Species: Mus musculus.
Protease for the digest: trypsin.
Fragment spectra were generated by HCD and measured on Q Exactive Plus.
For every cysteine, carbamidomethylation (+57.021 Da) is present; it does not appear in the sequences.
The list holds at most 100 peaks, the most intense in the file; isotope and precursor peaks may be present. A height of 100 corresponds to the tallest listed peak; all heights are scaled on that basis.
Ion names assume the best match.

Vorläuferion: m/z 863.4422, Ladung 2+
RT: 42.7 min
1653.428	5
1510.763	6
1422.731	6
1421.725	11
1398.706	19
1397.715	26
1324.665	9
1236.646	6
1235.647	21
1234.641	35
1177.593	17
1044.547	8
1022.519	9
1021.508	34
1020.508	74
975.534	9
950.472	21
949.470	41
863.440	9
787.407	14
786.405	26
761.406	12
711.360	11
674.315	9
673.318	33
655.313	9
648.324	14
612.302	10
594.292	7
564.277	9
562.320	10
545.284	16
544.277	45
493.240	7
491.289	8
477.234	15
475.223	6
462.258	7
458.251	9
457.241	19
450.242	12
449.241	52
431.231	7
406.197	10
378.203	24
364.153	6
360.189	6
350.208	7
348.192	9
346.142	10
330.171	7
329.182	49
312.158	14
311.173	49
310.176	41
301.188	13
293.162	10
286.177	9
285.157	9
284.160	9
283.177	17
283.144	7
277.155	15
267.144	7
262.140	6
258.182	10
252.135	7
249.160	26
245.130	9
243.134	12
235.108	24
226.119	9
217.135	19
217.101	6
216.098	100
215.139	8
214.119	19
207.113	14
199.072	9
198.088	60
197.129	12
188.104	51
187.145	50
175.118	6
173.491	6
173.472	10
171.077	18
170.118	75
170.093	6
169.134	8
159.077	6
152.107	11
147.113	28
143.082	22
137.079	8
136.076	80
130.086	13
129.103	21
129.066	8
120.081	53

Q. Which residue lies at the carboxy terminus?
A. K = lysine.

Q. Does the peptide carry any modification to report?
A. Yes. The peptide carries the following: hydroxyisobutyrylation on K5.

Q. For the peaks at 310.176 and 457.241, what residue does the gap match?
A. A difference of 147.065 is observed; it matches phenylalanine (F), residue mass 147.068.

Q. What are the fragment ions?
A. 216.098 b2+, 136.076 imm. Y, 1020.508 y8+, 198.088 b2-H2O+, 120.081 imm. F, 449.241 YK(+86.04)A internal, 188.104 a2+, 187.145 TL-CO internal, 311.173 b3-H2O+, 329.182 b3+, 544.277 y4+, 310.176 y2+, 949.470 y7+, 1234.641 y9+, 1021.508 y8+ 13C, 673.318 y5+, 147.113 y1+, 1397.715 y10+, 249.160 LY-CO internal, 786.405 y6+, 235.108 AY internal, 378.203 YK(+86.04) internal, 129.103 y1-H2O+, 1235.647 y9+ 13C, 950.472 y7+ 13C, 457.241 y3+, 545.284 y4+ 13C, 477.234 AYLE internal, 277.155 LY internal, 787.407 y6+ 13C, 312.158 b3-NH3+, 207.113 AY-CO internal, 301.188 a3+, 130.086 y1-NH3+, 243.134 LE internal, 450.242 YK(+86.04)A internal 13C, 197.129 TL-H2O internal, 346.142 ESF-H2O internal, 612.302 YK(+86.04)AY internal, 406.197 YLE internal, 258.182 K(+86.04)A-CO internal, 199.072 b2-NH3+, 655.313 y5-H2O+, 286.177 K(+86.04)A internal, 863.440 p++, 348.192 AYL internal, 1022.519 y8+ 13C2, 491.289 LYK(+86.04) internal, 215.139 TL internal, 137.079 imm. Y 13C, 350.208 YK(+86.04)-CO internal, 217.101 b2+ 13C, 364.153 ESF internal, 1510.763 y11+, 1236.646 y9+ 13C2, 475.223 b4-NH3+

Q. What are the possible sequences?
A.
#1 NTLYK(+86.04)AYLESFYK (good, 90%)